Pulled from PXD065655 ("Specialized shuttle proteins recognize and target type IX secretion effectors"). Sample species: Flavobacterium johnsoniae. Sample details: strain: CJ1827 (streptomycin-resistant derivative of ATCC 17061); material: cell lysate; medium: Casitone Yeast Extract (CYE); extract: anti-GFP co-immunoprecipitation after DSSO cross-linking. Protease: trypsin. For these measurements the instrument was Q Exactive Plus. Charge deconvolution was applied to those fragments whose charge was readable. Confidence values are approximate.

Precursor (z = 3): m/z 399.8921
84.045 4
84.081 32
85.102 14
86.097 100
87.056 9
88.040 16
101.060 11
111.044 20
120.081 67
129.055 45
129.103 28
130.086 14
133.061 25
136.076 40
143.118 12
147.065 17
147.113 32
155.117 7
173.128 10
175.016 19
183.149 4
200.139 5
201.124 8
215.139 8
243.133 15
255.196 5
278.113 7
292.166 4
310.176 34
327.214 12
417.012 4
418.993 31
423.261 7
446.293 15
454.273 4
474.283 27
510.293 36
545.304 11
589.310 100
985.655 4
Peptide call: RIGFDVSLYK
Reliability: confident
PTMs: none | Mass error: -0.7 ppm | Share of listed intensity explained: 66% | Bond coverage: 7 of 9 | Protein: SusC-like TonB-dependent receptor (Fjoh_0403, A5FMY7) | Position in protein: 757-766 | Species: Flavobacterium johnsoniae
Marked peaks:
86.097 → imm(L/I)
589.310 → b5
120.081 → imm(F)
136.076 → imm(Y)
510.293 → y4
310.176 → y2
84.081 → imm(K-NH3)
147.113 → y1
129.103 → y1-H2O
474.283 → b4
88.040 → imm(D)
130.086 → y1-NH3
327.214 → b3
173.128 → internal-SL-CO
201.124 → internal-SL
423.261 → y3
292.166 → y2-H2O